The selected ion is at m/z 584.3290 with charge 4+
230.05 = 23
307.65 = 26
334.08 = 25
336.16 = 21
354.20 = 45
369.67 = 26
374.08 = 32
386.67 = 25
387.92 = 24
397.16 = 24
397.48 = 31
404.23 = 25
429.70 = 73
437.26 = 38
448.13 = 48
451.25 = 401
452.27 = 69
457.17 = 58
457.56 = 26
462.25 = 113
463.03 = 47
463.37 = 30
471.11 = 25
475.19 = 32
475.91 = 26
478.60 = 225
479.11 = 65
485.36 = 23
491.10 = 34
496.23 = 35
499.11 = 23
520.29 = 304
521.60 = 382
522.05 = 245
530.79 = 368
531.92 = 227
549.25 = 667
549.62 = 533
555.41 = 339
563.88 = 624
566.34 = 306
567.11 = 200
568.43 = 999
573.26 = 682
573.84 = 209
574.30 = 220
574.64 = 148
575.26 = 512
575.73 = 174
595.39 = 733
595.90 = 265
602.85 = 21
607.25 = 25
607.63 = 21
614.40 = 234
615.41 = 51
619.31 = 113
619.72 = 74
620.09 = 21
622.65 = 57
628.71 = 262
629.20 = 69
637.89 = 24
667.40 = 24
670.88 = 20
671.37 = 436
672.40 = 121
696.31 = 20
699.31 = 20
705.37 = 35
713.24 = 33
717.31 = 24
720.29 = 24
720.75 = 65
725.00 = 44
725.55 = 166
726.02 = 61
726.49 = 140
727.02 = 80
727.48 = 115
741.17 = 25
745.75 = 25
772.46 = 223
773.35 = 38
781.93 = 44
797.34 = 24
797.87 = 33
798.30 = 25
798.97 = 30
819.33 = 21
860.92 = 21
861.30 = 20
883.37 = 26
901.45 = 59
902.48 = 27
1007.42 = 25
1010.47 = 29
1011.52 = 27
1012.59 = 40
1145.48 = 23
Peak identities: 451.25 = y1, 614.40 = y2, 671.37 = y3, 772.46 = y4, 901.45 = y5, 1145.48 = y7, 573.26 = y7^2, 637.89 = y8^2, 462.25 = b3^2, 530.79 = b4^2, 595.39 = b5^2, 478.60 = b7^3, 555.41 = b9^3, 522.05 = b8^3 or b4-H2O^2, 628.71 = b11^3 or y8-H2O^2, 452.27 = y1 M+1, 615.41 = y2 M+1, 672.40 = y3 M+1, 773.35 = y4 M+1, 902.48 = y5 M+1
Candidates, best first:
- [TMTpro]-K[TMTpro]SVHEPM[Oxidation]ETGYK[TMTpro] [0.99]
Molecular formula: C85[13C]21H171N19[15N]6O30S | Theoretical neutral mass: 2333.2871 Da | Precursor mass error: -0.1 ppm | Share of listed intensity explained: 36% | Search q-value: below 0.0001 | From protein: ATP synthase subunit alpha (atpA, A0ABY3WLA3) | Residues: 144-155 | Organism: Streptomyces formicae | Observed mass: 2333.287 Da | Stretches of unproven order: K1-V3, P6-M7

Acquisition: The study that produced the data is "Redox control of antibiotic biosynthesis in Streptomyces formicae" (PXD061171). Taxonomy: Streptomyces formicae. The sample: material: whole-cell biomass; medium: SFM agar; time: 5 days growth. Enzyme: trypsin. Instrument: Orbitrap Eclipse, CID. Fragments were measured at unit resolution, so match them within 0.5 m/z.